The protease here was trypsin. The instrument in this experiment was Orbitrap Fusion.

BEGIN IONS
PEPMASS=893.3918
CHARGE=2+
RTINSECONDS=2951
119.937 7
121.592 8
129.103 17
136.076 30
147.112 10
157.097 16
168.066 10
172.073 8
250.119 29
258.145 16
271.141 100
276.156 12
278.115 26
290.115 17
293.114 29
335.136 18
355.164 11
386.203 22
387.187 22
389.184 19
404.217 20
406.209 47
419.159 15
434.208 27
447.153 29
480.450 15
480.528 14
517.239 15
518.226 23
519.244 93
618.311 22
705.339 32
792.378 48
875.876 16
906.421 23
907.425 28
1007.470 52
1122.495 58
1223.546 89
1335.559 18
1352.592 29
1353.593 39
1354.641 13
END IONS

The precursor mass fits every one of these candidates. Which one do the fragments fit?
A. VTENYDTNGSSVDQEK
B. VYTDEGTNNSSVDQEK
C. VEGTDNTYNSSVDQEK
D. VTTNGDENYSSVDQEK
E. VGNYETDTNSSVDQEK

E fits best. The matched b and y ions number 7 for A, 8 for B, 9 for C, 7 for D and 15 for E.

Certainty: high, 99%
Matched peaks:
ion	m/z
a2	129.103
immonium Y	136.076
y1	147.112
b2	157.097
internal-GN	172.073
internal-NY-28	250.119
y2-18	258.145
b3	271.141
y2	276.156
internal-NY	278.115
internal-YE	293.114
internal-GNY	335.136
y3-18	386.203
y3-17	387.187
y3	404.217
a4	406.209
b4	434.208
y4	519.244
y5	618.311
y6	705.339
y7	792.378
y8	906.421
y9	1007.470
y10	1122.495
y11	1223.546
y12-17	1335.559
y12	1352.592
y12 iso1	1353.593